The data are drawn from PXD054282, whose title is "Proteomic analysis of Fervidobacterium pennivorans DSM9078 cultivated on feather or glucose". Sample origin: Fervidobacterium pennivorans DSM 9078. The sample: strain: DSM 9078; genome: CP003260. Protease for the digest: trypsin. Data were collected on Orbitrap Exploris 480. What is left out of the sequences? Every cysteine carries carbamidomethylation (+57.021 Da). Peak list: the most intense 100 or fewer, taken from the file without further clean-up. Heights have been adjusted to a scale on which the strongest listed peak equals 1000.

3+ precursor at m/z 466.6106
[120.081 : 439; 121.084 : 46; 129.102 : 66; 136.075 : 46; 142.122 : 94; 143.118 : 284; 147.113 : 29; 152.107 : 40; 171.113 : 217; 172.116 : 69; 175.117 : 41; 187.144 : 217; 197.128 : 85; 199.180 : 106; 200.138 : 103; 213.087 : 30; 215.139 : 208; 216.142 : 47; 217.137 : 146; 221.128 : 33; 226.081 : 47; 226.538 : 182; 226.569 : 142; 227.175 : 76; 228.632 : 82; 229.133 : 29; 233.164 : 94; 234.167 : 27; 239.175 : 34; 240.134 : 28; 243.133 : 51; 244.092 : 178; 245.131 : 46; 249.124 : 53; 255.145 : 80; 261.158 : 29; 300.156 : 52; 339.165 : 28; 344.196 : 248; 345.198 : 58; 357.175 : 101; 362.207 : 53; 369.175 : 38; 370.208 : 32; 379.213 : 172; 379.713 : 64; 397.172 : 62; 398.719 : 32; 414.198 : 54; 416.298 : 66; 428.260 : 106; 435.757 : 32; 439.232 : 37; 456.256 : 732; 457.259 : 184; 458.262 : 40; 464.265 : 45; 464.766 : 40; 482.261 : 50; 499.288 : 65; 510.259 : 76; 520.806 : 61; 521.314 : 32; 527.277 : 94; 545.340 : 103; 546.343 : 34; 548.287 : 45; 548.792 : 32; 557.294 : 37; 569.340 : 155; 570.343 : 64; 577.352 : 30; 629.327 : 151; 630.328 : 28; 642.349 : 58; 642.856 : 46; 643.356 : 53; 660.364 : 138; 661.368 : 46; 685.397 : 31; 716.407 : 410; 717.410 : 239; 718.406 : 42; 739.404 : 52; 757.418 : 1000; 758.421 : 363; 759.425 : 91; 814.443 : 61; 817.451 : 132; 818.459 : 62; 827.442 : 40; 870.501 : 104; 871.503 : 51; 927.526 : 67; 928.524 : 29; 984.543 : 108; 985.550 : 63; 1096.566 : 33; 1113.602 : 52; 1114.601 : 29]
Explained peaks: 175.117 -> y1, 428.260 -> y4, 685.397 -> y6, 814.443 -> y7, 927.526 -> y8, 464.265 -> y8(2+), 520.806 -> y9(2+), 577.352 -> y10(2+), 245.131 -> b2, 398.719 -> y7-H2O(2+), 217.137 -> a2, 464.766 -> y8(2+) iso1, 928.524 -> y8 iso1
Potential peptides:
1. MLILLEEKPGVR	highly likely
Mods: none
Error: -0.9 ppm
Source protein: DNA 3'-5' helicase (Ferpe_0950, H9UC17)
Protein positions: 223-234
Taxon: Fervidobacterium pennivorans
Stretches of unproven order: M1-L2, E7-K8, P9-V11
Probable second peptide in the scan: IGLENLPDELRK, charge 3, m/z 466.26; its peaks: 147.113 -> y1, 171.113 -> b2, 416.298 -> y3, 527.277 -> b5, 545.340 -> y4, 660.364 -> y5, 757.418 -> y6, 870.501 -> y7, 984.543 -> y8